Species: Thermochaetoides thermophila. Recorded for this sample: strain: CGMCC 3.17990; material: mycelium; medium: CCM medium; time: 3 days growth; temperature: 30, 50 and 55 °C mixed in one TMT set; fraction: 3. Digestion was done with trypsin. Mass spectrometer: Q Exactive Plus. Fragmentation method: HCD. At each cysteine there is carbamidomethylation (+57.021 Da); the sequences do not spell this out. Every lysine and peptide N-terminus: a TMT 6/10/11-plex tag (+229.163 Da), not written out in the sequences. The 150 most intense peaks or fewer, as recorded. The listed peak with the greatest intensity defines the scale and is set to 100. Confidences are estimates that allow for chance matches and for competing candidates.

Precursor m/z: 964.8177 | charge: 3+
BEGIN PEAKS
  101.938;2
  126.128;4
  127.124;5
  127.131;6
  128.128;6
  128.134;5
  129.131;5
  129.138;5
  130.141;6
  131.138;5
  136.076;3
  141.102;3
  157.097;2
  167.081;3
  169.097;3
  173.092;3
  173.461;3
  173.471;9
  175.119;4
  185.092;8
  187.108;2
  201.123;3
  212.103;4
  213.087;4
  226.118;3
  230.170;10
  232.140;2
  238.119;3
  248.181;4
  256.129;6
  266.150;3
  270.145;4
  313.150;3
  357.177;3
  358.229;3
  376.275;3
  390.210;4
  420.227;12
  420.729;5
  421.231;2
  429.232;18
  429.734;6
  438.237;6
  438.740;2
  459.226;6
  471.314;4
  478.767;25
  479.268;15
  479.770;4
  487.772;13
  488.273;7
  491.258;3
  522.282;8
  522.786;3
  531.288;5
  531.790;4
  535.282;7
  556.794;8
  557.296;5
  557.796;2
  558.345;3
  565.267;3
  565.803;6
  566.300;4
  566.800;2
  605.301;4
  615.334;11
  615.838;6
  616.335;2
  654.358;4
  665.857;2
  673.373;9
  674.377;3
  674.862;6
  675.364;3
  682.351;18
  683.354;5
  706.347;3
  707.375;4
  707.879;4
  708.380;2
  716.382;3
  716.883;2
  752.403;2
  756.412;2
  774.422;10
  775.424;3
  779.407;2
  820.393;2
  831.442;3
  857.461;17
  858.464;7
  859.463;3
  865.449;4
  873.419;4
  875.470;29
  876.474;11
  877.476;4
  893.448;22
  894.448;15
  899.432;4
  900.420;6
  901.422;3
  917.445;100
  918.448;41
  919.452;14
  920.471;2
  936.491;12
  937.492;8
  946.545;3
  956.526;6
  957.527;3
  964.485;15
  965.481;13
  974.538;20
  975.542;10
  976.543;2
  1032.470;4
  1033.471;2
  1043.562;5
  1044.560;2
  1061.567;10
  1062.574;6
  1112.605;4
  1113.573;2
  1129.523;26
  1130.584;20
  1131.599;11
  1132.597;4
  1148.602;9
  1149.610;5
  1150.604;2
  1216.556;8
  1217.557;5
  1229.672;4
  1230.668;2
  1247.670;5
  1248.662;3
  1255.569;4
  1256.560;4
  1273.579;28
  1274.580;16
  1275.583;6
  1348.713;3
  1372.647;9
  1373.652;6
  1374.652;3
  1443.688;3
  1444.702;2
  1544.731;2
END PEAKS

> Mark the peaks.
y9 at 917.445 | y9 M+1 at 918.448 | b6 at 875.470 | y13 at 1273.579 | y11 at 1129.523 | b9-H2O at 1130.584 | b7 at 974.538 | b6-H2O at 857.461 | y13 M+1 at 1274.580 | y9 M+2 at 919.452 | b6 M+1 at 876.474 | b7 M+1 at 975.542 | b8 at 1061.567 | b5 at 774.422 | intact tag at 230.170 | b9 at 1148.602 | b4 at 673.373 | y14 at 1372.647 | internal SP at 185.092 | y12 at 1216.556 | b6-H2O M+1 at 858.464 | tag reporter at 127.131 | y9-NH3 at 900.420 | y14 M+1 at 1373.652 | y13 M+2 at 1275.583 | b7-H2O at 956.526 | tag reporter at 130.141 | b8 M+1 at 1062.574 | y9^2 at 459.226 | tag reporter at 128.128 | b10 at 1247.670 | y12 M+1 at 1217.557 | b8-H2O at 1043.562 | tag reporter at 128.134 | tag reporter at 127.124 | tag reporter at 129.131 | b9 M+1 at 1149.610 | tag reporter at 129.138 | tag reporter at 131.138 | y13-NH3 at 1256.560 | y4 at 390.210 | y13-H2O at 1255.569 | internal PD at 213.087 | tag reporter at 126.128 | y10 at 1032.470 | y1 at 175.119 | y9-H2O at 899.432 | b6 M+2 at 877.476 | internal PN at 212.103 | y6 at 605.301 | b2 at 471.314 | y5 at 491.258 | b7-H2O M+1 at 957.527 | internal VS-H2O at 169.097 | y7 at 706.347 | b1 at 358.229 | b6-H2O M+2 at 859.463 | b4 M+1 at 674.377 | y9-NH3 M+1 at 901.422 | y11^2 at 565.267 | b5 M+1 at 775.424 | internal PNT at 313.150 | b10 M+1 at 1248.662 | y14 M+2 at 1374.652 | b3 at 558.345 | internal TA at 173.092 | a7 at 946.545 | internal LS at 201.123 | y15 at 1443.688 | internal SP-H2O at 167.081 | b11 at 1348.713 | b5-H2O at 756.412 | y8 at 820.393 | internal VG at 157.097 | y16 at 1544.731 | internal VS at 187.108 | b8-H2O M+1 at 1044.560 | y15 M+1 at 1444.702 | b7 M+2 at 976.543 | y10 M+1 at 1033.471 | y2 at 232.140

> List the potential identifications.
QLSDTTVSSVTTAVGSPDPNTNTGTGR
Confidence in the match: confident, 99%
Other contenders: none found